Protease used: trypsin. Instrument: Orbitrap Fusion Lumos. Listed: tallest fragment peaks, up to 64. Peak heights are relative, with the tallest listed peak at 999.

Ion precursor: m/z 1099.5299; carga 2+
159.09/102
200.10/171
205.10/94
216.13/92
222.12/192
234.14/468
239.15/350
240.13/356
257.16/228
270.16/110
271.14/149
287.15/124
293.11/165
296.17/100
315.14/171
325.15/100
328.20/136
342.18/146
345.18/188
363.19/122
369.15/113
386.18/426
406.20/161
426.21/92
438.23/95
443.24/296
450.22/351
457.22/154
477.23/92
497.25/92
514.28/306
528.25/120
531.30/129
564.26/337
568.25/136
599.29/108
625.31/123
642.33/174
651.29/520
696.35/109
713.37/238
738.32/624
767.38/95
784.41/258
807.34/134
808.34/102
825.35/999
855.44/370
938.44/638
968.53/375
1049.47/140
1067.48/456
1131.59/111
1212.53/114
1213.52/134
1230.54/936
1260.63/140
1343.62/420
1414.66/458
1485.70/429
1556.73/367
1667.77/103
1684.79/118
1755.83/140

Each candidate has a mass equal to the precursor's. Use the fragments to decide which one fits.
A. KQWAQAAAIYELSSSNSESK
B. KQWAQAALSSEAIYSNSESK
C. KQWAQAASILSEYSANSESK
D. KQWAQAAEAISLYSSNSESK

The answer is A, KQWAQAAAIYELSSSNSESK. Match counts for b and y ions: 26 for A, 16 for B, 15 for C and 17 for D.

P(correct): 99%
Fragment assignments:
825.35 y8
1230.54 y11
938.44 y9
738.32 y7
651.29 y6
234.14 y2
1414.66 y13
1067.48 y10
1485.70 y14
386.18 int QWA
1343.62 y12
968.53 b9
855.44 b8
1556.73 y15
240.13 b2-NH3
450.22 y4
239.15 b2-H2O
564.26 y5
514.28 b4
443.24 b3
784.41 b7
713.37 b6
257.16 b2
345.18 y3-H2O
642.33 b5
200.10 int AQ
315.14 int QW
293.11 int YE
406.20 int IYE
457.22 int WAQA
271.14 int AQA
342.18 int AQAA
1260.63 b11
1049.47 y10-H2O
1755.83 y17
1213.52 y11-NH3
807.34 y8-H2O
287.15 int QW-CO
625.31 b5-NH3
363.19 y3
1684.79 y16
1212.53 y11-H2O
1131.59 b10
696.35 b6-NH3
1667.77 y16-NH3
159.09 imm. W
808.34 y8-NH3
767.38 b7-NH3
477.23 int AIYE
216.13 y2-H2O
497.25 b4-NH3
426.21 b3-NH3